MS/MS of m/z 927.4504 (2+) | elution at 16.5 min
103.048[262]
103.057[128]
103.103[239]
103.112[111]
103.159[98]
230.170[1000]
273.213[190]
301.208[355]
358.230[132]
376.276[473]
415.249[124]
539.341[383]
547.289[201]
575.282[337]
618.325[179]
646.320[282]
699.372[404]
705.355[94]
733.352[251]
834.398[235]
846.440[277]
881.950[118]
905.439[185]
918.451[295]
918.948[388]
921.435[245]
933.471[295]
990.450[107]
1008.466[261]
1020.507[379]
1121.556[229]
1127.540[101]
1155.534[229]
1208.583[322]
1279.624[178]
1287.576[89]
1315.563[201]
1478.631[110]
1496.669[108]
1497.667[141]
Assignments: y1 376.28, y2 539.34, y3 699.37, y4 846.44, y5 933.47, y6 1020.51, y7 1121.56, y8 1208.58, y9 1279.62, y11 1496.67, b1 301.21, b2 358.23, b3 415.25, b4 575.28, b5 646.32, b6 733.35, b7 834.40, b8 921.44, b9 1008.47, b10 1155.53, b11 1315.56, b12 1478.63, b9-H2O 990.45, a1 273.21, a4 547.29, a5 618.33, a6 705.36, a10 1127.54, a11 1287.58, precursor-H2O^2 918.45, precursor-NH3^2 918.95, intact tag 230.17, y11+i 1497.67
Hits:
1. (+229.16)-AGGC(+57.02)ASTSSFC(+57.02)YK(+229.16): very strong
Formula: C73[13C]8H126N18[15N]2O25S2; Calculated monoisotopic mass: 1852.8854 Da; Intensity explained: 88%; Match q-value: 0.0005; Source protein: Pherophorin domain-containing protein (CHLRE_10g451752v5, A0A2K3DB82); Precursor neutral mass: 1852.886 Da; Order taken from the database: none

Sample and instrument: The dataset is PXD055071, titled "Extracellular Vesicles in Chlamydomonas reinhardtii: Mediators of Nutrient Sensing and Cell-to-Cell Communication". Biological source: Chlamydomonas reinhardtii. Conditions of this sample: material: extracellular vesicles from culture medium. Enzyme: trypsin. Instrument used: Orbitrap Fusion. Fragmentation used: HCD.